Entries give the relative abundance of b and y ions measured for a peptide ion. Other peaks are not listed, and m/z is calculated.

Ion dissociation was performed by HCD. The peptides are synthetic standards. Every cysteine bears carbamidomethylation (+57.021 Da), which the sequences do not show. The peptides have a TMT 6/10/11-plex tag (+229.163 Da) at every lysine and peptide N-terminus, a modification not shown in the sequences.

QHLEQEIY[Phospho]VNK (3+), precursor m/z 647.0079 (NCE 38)
248.147, 14 b2^2
304.690, 20 b3^2
358.229, 20 b1
369.211, 43 b4^2
376.276, 40 y1
433.240, 82 b5^2
490.319, 84 y2
495.288, 73 b2
497.761, 100 b6^2
554.303, 10 b7^2
589.387, 55 y3
608.372, 29 b3
675.818, 6 b8^2
737.414, 39 b4
832.417, 53 y4
865.473, 11 b5
945.501, 11 y5
994.516, 13 b6
1107.600, 2 b7

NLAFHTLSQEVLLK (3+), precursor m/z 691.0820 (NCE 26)
376.276, 45 y1
406.734, 13 b5^2
457.258, 35 b6^2
479.810, 1 y6^2
489.360, 49 y2
513.800, 19 b7^2
528.334, 4 b3
557.316, 21 b8^2
602.444, 57 y3
621.346, 20 b9^2
675.403, 12 b4
685.867, 100 b10^2
698.922, 2 y10^2
701.512, 37 y4
735.401, 90 b11^2
772.456, 1 y11^2
791.943, 56 b12^2
812.462, 8 b5
830.555, 23 y5
848.485, 23 b13^2
913.509, 4 b6
958.613, 15 y6
1026.593, 4 b7
1045.646, 25 y7
1113.625, 2 b8
1158.729, 7 y8
1259.777, 2 y9

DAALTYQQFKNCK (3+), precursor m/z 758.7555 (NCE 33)
345.197, 91 b1
376.276, 48 y1
416.234, 58 b2
487.271, 100 b3
504.307, 12 y4^2
536.306, 27 y2
577.841, 20 y5^2
600.355, 70 b4
641.871, 14 y6^2
650.349, 42 y3
701.403, 51 b5
705.900, 11 y7^2
787.432, 12 y8^2
812.959, 8 b10^2
837.956, 13 y9^2
864.466, 14 b6
894.498, 7 y10^2
930.016, 6 y11^2
965.535, 16 y12^2
992.525, 18 b7
1007.607, 15 y4
1120.584, 16 b8
1154.676, 13 y5
1267.652, 5 b9
1282.734, 6 y6
1410.793, 5 y7

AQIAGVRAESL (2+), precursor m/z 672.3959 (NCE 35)
219.134, 40 y2
301.207, 84 b1
429.266, 81 b2
463.293, 83 b7^2
542.350, 54 b3
563.333, 100 b9^2
575.315, 12 y5
606.849, 24 b10^2
613.387, 63 b4
670.409, 83 b5
731.405, 22 y7
769.477, 41 b6
802.442, 80 y8
915.526, 36 y9
1043.584, 51 y10

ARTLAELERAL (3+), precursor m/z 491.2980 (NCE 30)
132.102, 38 y1
203.139, 28 y2
229.158, 53 b2^2
279.682, 31 b3^2
301.187, 9 y5^2
336.224, 12 b4^2
359.240, 41 y3
371.742, 19 b5^2
436.264, 94 b6^2
488.283, 62 y4
492.806, 75 b7^2
557.327, 100 b8^2
601.367, 88 y5
730.409, 53 y6
801.446, 53 y7
871.520, 3 b6
914.531, 16 y8
1015.578, 9 y9

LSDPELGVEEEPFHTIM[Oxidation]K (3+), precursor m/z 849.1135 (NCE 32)
343.254, 13 b1
376.276, 16 y1
430.286, 3 b2
437.755, 26 y5^2
523.311, 16 y2
545.313, 100 b3
559.815, 42 y7^2
624.336, 6 y8^2
636.395, 19 y3
688.858, 3 y9^2
737.443, 32 y4
753.379, 6 y10^2
771.409, 29 b5
831.424, 6 y12^2
874.502, 13 y5
884.493, 19 b6
887.966, 3 y13^2
904.949, 13 b14^2
941.514, 32 b7
955.473, 13 b15^2
1001.014, 23 y15^2
1012.015, 3 b16^2
1021.570, 3 y6
1040.583, 19 b8
1118.623, 19 y7
1169.625, 13 b9
1298.668, 16 b10
1427.710, 29 b11
1671.832, 6 b13

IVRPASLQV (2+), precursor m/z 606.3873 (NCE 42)
118.086, 16 y1
246.145, 26 y2
343.254, 100 b1
348.242, 6 b4^2
359.229, 5 y3
383.760, 16 b5^2
427.276, 65 b6^2
442.323, 63 b2
483.819, 37 b7^2
547.848, 55 b8^2
598.424, 11 b3
614.351, 31 y6
766.514, 3 b5
770.452, 21 y7
853.546, 16 b6
869.520, 29 y8
966.630, 11 b7
1094.688, 3 b8

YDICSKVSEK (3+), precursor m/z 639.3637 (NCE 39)
376.276, 48 y1
393.234, 28 b1
505.318, 18 y2
508.260, 100 b2
524.842, 11 y5^2
568.358, 15 y6^2
592.350, 53 y3
613.336, 23 b6^2
621.345, 18 b3
648.373, 25 y7^2
662.870, 11 b7^2
691.419, 31 y4
704.915, 52 y8^2
706.386, 12 b8^2
762.429, 29 y9^2
770.908, 11 b9^2
781.375, 10 b4
868.407, 5 b5

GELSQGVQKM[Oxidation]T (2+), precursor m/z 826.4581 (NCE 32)
267.101, 2 y2
287.192, 12 b1
416.234, 58 b2
529.318, 38 b3
616.350, 26 b4
624.359, 13 y3
693.411, 100 b9^2
744.409, 35 b5
752.417, 21 y4
766.929, 55 b10^2
801.430, 19 b6
851.486, 4 y5
900.499, 22 b7
908.507, 14 y6
1028.557, 14 b8
1036.566, 5 y7
1123.598, 10 y8
1236.682, 4 y9

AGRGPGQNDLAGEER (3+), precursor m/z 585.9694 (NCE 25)
175.119, 19 y1
257.669, 3 b3^2
286.179, 3 b4^2
301.207, 1 b1
304.162, 59 y2
363.216, 2 b6^2
427.246, 1 b7^2
484.267, 2 b8^2
490.226, 4 y4
541.781, 51 b9^2
561.263, 7 y5
598.323, 6 b10^2
633.841, 7 b11^2
662.352, 8 b12^2
674.347, 23 y6
726.873, 100 b13^2
789.374, 2 y7
791.395, 29 b14^2
903.417, 3 y8
1185.549, 1 y11

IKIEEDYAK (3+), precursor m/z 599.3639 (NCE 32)
305.692, 1 y3^2
343.254, 18 b1
350.760, 37 b2^2
376.276, 30 y1
407.302, 32 b3^2
447.313, 32 y2
471.823, 75 b4^2
536.344, 38 b5^2
593.858, 100 b6^2
610.376, 41 y3
675.389, 12 b7^2
700.512, 1 b2
710.908, 9 b8^2
725.403, 11 y4
727.419, 16 y8^2
854.446, 11 y5
942.639, 1 b4
983.488, 8 y6
1071.681, 1 b5
1096.572, 5 y7
1186.708, 4 b6
1420.809, 1 b8

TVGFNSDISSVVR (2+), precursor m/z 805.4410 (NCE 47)
175.119, 100 y1
274.187, 12 y2
331.218, 78 b1
373.256, 6 y3
430.286, 31 b2
460.288, 9 y4
487.308, 49 b3
547.320, 11 y5
634.376, 33 b4
660.404, 53 y6
748.419, 13 b5
775.431, 4 y7
835.451, 6 b6
862.463, 5 y8
950.478, 46 b7
1123.574, 3 y10
1150.594, 3 b9